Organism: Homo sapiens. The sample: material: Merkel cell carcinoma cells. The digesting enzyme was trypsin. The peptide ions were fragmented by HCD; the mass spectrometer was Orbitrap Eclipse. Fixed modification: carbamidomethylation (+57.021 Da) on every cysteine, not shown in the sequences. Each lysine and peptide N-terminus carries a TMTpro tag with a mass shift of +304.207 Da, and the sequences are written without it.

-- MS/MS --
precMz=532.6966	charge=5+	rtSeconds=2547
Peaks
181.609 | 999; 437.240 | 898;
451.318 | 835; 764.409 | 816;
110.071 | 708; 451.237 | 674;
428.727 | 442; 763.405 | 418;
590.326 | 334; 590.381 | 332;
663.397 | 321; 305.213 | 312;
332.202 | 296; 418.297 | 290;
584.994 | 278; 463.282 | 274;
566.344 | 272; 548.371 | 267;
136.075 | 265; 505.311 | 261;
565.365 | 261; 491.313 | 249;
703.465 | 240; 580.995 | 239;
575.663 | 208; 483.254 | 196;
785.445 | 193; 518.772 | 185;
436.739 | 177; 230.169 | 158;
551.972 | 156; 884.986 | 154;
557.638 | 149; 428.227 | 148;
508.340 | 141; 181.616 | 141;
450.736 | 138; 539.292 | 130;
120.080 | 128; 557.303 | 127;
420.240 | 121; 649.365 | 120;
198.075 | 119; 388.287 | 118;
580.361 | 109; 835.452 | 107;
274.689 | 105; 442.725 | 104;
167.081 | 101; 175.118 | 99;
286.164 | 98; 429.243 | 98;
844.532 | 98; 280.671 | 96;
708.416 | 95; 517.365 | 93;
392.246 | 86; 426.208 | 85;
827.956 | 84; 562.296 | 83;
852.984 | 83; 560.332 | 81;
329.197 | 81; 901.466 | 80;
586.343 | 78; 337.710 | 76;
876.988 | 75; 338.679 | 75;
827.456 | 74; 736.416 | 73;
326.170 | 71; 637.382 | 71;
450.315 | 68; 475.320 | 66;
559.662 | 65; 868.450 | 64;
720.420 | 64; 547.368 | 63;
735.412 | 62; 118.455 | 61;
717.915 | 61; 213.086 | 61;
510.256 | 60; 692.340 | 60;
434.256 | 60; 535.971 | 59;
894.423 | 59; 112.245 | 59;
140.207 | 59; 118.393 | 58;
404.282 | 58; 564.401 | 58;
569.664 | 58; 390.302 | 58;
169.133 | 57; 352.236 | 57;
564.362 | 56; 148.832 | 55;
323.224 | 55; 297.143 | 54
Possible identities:
1. SVVLMSHLGRPDGVPM(+15.99)PDK, probability 75%
2. SVVLM(+15.99)SHLGRPDGVPMPDK, probability 25%
The peaks do not settle the modification site.
Protein: Phosphoglycerate kinase 1 (PGK1, P00558) | Protein positions: 57-75 | Protein's organism: Homo sapiens
Fragment assignments for the leading candidate: y1 = 451.318 | y2 = 566.344 | y3 = 663.397 | y3++ = 332.202 | b1 = 392.246 | b2 = 491.313 | b3 = 590.381 | b4 = 703.465 | b8++ = 586.343 | b13++ = 827.456 | b13+++ = 551.972 | b14++ = 876.988 | b14+++ = 584.994 | internal-GRPD = 426.208 | H immonium = 110.071 | intact tag = 305.213 | b13++ isotope = 827.956